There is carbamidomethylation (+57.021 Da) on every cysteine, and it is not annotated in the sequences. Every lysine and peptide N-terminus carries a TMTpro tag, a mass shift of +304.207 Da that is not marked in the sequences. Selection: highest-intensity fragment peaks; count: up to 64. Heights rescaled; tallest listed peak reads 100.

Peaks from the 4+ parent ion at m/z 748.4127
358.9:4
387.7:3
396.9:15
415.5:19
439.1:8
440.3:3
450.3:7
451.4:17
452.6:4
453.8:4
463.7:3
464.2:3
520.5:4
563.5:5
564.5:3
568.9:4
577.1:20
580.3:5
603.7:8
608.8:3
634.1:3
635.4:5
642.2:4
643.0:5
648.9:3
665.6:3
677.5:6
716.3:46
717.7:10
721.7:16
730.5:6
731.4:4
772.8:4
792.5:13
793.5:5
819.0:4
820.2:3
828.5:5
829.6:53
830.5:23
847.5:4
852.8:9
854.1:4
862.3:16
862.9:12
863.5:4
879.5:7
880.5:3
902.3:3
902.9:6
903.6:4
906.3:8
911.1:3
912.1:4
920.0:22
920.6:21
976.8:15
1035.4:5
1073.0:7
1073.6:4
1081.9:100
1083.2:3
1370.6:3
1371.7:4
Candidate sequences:
1) QLGIIPLLDPEDVFTENPDEK (0.99)
Mods: only the fixed ones | Formula: C123[13C]14H218N26[15N]4O43 | Monoisotopic mass: 2989.6145 Da | Explained intensity: 61% | Backbone bonds with an ion: 10 of 20 | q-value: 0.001 | Observed mass: 2989.622 Da | Order taken from the database: Q1-I4, P6-L7, P10-T15, P18-D19
Peak annotations:
358.9:4 ?
387.7:3 ?
396.9:15 y4 2+
415.5:19 b5 2+
439.1:8 ?
440.3:3 ?
450.3:7 ?
451.4:17 y1
452.6:4 ?
453.8:4 ?
463.7:3 ?
464.2:3 ?
520.5:4 ?
563.5:5 y2-NH3
564.5:3 ?
568.9:4 ?
577.1:20 b8 2+
580.3:5 y2
603.7:8 ?
608.8:3 ?
634.1:3 ?
635.4:5 ?
642.2:4 ?
643.0:5 ?
648.9:3 ?
665.6:3 ?
677.5:6 ?
716.3:46 b4
717.7:10 ?
721.7:16 ?
730.5:6 ?
731.4:4 ?
772.8:4 ?
792.5:13 y4
793.5:5 y4 isotope
819.0:4 ?
820.2:3 ?
828.5:5 ?
829.6:53 b5
830.5:23 b5 isotope
847.5:4 ?
852.8:9 ?
854.1:4 ?
862.3:16 y12 2+
862.9:12 ?
863.5:4 ?
879.5:7 ?
880.5:3 ?
902.3:3 ?
902.9:6 ?
903.6:4 ?
906.3:8 y5
911.1:3 ?
912.1:4 ?
920.0:22 y13 2+
920.6:21 ?
976.8:15 y14 2+
1035.4:5 y6
1073.0:7 ?
1073.6:4 ?
1081.9:100 y16 2+
1083.2:3 ?
1370.6:3 ?
1371.7:4 ?

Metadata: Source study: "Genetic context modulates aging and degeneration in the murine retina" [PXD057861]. The sample originates from Mus musculus. The digestion used trypsin. Peptides were fragmented with CID and the spectra were recorded on Orbitrap Eclipse. Fragments were measured at unit resolution, so match them within 0.5 m/z.